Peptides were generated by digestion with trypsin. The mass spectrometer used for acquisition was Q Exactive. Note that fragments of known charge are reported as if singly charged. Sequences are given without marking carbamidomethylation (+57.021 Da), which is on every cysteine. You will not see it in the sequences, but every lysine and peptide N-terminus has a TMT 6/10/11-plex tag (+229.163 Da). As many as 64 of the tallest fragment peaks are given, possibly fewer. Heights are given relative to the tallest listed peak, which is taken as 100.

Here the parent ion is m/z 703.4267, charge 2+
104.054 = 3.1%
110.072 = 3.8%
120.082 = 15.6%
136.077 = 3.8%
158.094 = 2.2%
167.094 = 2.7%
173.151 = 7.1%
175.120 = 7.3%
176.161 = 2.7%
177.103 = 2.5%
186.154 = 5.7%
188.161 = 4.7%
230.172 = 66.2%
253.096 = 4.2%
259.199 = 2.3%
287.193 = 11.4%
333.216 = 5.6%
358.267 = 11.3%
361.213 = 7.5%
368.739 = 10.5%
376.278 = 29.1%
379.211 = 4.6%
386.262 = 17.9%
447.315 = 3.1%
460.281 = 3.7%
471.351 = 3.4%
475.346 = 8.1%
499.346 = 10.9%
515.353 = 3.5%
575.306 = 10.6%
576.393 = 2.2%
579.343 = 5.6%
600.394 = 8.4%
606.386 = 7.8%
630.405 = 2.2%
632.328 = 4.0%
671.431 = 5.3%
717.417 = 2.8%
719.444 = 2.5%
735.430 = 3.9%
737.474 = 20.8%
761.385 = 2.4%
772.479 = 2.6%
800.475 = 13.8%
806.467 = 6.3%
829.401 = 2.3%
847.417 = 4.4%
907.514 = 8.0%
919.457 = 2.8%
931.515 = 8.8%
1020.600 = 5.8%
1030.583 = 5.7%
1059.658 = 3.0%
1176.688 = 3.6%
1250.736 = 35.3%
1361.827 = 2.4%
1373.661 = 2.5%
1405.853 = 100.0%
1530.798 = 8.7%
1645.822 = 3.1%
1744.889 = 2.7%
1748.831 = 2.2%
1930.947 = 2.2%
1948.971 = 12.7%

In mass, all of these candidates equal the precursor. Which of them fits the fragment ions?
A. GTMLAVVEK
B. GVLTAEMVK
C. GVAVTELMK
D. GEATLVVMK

Result: B, GVLTAEMVK.

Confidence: very high
Matched peaks:
ion	m/z
y1+	376.278
y2+	475.346
y3+	606.386
y4+	735.430
y5+	806.467
y6+	907.514
y7+	1020.600
b1+	287.193
b2+	386.262
b3+	499.346
b4+	600.394
b5+	671.431
b6+	800.475
b7+	931.515
b8+	1030.583
y4-H2O+	717.417
a1+	259.199
a2+	358.267
a3+	471.351
a6+	772.479
precursor+	1405.853
Imm-M	104.054
whole tag	230.172